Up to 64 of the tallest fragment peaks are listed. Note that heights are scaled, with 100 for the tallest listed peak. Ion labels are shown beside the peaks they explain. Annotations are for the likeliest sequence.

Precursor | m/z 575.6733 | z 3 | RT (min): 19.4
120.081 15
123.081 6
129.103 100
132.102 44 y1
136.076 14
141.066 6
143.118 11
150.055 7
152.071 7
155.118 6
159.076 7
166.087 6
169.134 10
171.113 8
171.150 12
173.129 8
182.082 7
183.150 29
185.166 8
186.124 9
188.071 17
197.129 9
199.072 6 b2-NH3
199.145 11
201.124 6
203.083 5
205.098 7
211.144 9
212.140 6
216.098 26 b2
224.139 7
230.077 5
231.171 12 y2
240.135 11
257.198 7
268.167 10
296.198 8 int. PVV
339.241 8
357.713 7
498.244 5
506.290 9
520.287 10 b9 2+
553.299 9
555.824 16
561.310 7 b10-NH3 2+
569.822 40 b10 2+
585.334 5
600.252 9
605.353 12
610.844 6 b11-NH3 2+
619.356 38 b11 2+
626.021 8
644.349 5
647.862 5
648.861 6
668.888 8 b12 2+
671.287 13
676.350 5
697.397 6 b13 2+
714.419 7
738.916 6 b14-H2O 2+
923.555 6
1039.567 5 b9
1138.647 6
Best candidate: SQSKQRQPVVVVGTVL (high)
Modifications: none; Theoretical neutral mass: 1723.9945 Da; Explained intensity: 30%; Organism: Nitrospira moscoviensis

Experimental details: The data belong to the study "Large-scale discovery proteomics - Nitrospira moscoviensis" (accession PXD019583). Sample source (organism): Nitrospira moscoviensis. Sample conditions: strain: M-1; genome: NZ_CP011801.1; material: cells; medium: NOB mineral salts medium with nitrite; setting: membrane bioreactor, steady state; extract: membrane protein fraction (DDM solubilised). The protease here was chymotrypsin. Instrument | Q Exactive.